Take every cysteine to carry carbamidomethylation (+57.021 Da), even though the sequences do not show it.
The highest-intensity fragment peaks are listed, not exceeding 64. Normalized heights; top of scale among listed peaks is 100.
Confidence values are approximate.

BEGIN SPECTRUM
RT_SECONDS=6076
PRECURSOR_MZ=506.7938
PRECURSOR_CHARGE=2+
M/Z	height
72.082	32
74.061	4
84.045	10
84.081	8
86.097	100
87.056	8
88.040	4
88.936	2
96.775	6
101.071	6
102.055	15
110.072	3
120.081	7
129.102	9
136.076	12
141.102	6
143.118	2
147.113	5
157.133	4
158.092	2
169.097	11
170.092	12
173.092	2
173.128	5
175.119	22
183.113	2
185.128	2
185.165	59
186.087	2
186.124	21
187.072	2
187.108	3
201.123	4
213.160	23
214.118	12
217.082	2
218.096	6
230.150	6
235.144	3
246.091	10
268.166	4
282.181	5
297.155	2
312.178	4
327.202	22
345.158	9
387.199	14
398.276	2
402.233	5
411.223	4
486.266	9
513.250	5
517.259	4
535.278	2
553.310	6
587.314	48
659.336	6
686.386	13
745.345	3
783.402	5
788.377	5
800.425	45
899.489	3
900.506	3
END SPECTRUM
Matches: {"LVNVTVPDR": "confident"}
Molecular formula: C44H77N13O14
Precursor mass error: +1.7 ppm
Share of listed intensity explained: 67%
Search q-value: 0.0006
Measured neutral mass: 1011.573 Da
Annotated peaks: {"72.082": "imm. V", "74.061": "imm. T", "86.097": "imm. L/I", "87.056": "imm. N", "88.040": "imm. D", "158.092": "y1-NH3", "173.128": "int(VT-CO)", "175.119": "y1", "183.113": "int(VT-H2O)", "185.165": "a2", "186.124": "int(VN-CO)", "201.123": "int(VT)", "213.160": "b2", "214.118": "int(VN)", "327.202": "b3", "387.199": "y3", "486.266": "y4", "587.314": "y5", "686.386": "y6", "783.402": "y7-NH3", "800.425": "y7", "899.489": "y8"}

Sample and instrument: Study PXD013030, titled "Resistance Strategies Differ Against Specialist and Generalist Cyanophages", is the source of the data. Sample details: organism: Synechococcus; treatment: cyanophage infection. Cleaved with trypsin. Fragmentation by HCD; spectra measured on Q Exactive.